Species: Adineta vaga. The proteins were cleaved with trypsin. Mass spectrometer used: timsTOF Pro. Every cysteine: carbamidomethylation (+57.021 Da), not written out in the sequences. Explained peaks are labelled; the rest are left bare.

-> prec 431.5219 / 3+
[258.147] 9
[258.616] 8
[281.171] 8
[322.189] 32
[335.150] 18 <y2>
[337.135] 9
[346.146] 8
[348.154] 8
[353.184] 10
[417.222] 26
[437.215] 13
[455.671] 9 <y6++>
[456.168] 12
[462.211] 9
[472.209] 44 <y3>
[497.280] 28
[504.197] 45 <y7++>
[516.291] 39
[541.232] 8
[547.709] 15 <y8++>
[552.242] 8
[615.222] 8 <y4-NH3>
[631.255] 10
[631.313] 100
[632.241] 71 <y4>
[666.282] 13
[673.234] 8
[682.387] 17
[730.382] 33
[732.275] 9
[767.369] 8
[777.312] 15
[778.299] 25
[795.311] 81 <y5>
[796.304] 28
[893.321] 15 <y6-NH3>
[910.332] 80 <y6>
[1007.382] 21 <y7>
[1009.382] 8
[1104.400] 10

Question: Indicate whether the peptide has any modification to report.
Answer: No.

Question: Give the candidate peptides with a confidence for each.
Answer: VVSPDYCHCR
Posterior probability: 99%

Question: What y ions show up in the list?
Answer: y2, y3, y4, y5, y6, y7 and y8.

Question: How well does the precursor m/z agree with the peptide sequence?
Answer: The calculated value is m/z 431.5219, and the resulting error is +0.1 ppm.

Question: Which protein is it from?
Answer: Uncharacterized protein (EDS130_LOCUS1404, A0A813N7G5, Adineta ricciae), residues 145 to 154 (shared; other genes: 1).

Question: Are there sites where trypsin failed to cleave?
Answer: Missed sites: 0.